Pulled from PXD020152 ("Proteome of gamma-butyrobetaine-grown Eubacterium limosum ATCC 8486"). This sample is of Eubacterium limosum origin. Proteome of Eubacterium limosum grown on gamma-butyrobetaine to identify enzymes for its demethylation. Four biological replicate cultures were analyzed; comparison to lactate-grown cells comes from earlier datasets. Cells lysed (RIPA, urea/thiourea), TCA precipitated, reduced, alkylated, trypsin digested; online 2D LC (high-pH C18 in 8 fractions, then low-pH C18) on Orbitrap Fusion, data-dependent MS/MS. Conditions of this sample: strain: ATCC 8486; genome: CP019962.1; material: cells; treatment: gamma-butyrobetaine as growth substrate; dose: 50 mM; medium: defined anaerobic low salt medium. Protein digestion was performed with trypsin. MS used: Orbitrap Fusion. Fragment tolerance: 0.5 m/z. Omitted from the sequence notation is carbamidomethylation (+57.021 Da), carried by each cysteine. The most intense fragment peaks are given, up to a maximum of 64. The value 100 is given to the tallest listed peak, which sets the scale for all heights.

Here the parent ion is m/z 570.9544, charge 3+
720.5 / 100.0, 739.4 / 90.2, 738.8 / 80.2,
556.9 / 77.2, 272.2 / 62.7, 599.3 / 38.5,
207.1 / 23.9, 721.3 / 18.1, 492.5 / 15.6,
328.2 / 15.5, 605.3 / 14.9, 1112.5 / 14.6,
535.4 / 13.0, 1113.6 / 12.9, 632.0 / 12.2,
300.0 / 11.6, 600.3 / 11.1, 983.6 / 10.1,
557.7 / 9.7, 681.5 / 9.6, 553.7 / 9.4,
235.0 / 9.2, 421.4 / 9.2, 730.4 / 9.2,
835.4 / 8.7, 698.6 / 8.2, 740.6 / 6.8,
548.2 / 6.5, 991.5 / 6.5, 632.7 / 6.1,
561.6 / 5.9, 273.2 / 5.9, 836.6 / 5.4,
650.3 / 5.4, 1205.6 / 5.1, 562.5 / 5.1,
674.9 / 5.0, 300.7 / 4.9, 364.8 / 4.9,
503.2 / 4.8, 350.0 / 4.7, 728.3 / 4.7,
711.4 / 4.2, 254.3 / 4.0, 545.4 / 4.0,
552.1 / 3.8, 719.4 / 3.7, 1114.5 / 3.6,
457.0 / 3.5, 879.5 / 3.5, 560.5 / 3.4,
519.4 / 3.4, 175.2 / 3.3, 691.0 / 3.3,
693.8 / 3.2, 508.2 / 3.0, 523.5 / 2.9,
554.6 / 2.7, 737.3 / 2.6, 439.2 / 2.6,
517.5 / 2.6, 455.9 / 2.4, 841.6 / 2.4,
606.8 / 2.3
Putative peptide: SFDVRPPALEPDDPR (99%)
Mods: none
Chemical formula: C75H115N21O25
Error: +2.4 ppm
Intensity explained: 64%
Bond coverage: 9 of 14
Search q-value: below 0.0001
Protein match: 2,3-bisphosphoglycerate-dependent phosphoglycerate mutase (gpmA, A0ABT5UQN3)
Location: 115-129
Taxon: Eubacterium limosum
Residues the ladder does not order: S1-F2, P6-A8, P11-D13
Annotated peaks: 175.2 y1, 207.1 a2, 235.0 b2, 272.2 y2, 300.0 y5++, 350.0 b3, 364.8 y6++, 421.4 y7++, 492.5 b9++, 553.7 y10++, 556.9 b10++, 599.3 y5, 600.3 y5 13C, 605.3 b5 or b11++, 632.0 y11++, 681.5 y12++, 720.5 b13++, 728.3 y6, 730.4 y13-NH3++ or y13-H2O++, 738.8 y13++, 983.6 b9, 1112.5 b10, 1113.6 b10 13C